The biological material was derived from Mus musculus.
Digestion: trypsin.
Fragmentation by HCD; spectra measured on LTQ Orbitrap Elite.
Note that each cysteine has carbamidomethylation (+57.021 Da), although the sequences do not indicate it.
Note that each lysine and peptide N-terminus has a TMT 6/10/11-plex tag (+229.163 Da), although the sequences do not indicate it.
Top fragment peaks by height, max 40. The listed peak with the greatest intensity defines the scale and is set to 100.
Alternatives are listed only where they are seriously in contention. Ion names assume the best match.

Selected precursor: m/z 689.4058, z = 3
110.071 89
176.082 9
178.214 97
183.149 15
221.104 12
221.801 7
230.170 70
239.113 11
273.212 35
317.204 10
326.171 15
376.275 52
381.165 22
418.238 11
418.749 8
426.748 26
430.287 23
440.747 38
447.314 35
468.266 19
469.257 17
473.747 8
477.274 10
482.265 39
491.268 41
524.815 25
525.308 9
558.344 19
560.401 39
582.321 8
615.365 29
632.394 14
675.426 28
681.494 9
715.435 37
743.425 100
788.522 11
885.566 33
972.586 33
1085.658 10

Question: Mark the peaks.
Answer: 110.071 imm(H); 221.104 HT-H2O internal; 230.170 whole tag; 239.113 HT internal; 317.204 b1; 326.171 PLD internal; 376.275 y1; 430.287 b2; 440.747 b6++; 447.314 y2; 482.265 b7-H2O++; 491.268 b7++; 558.344 b3; 560.401 y3; 582.321 b9-H2O++; 615.365 b4; 675.426 y4; 715.435 a5; 743.425 b5; 788.522 y5; 885.566 y6; 972.586 y7; 1085.658 y8

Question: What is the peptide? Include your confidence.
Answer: SIQGQHTISPLDLAK
Estimated confidence: secure

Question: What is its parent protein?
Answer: Poly(rC)-binding protein 1 (Pcbp1, P60335), residues 223 to 237.

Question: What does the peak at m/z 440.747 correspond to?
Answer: The peak at m/z 440.747 belongs to b6++, i.e. the first 6 residues (SIQGQH), charge 2+.

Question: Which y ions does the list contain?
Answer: y1, y2, y3, y4, y5, y6, y7 and y8.